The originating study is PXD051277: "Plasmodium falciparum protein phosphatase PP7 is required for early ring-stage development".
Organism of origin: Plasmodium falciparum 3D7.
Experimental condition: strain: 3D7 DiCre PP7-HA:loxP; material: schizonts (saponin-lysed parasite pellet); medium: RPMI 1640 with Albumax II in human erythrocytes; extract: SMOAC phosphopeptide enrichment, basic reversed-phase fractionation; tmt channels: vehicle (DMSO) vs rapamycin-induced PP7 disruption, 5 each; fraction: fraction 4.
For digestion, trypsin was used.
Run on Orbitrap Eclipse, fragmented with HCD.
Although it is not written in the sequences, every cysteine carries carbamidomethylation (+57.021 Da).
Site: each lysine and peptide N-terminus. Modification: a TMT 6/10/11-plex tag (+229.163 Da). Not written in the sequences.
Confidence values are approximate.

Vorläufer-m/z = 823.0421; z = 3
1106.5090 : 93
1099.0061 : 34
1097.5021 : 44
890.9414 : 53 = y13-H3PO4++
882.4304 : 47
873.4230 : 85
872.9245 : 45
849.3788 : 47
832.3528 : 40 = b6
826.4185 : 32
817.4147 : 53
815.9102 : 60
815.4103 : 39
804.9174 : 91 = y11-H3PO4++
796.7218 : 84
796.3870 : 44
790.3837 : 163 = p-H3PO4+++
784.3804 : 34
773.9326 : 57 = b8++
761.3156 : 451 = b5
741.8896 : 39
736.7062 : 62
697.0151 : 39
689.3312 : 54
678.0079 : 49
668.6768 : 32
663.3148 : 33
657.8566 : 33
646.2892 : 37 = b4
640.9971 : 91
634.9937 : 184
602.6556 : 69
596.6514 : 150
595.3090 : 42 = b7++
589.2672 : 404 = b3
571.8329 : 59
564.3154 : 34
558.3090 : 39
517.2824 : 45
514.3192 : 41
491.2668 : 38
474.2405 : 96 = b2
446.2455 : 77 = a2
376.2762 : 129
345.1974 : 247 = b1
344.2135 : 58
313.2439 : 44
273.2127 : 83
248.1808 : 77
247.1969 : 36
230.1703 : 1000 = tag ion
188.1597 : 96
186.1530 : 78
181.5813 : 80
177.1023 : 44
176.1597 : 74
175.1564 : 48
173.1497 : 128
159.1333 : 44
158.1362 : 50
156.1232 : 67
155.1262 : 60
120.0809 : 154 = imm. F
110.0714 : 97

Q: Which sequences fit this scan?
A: DEDGDAKKGS[Phospho]DDEGFD (very strong)

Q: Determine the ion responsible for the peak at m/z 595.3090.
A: m/z 595.3090: b7++, the first 7 residues (DEDGDAK), charge 2+.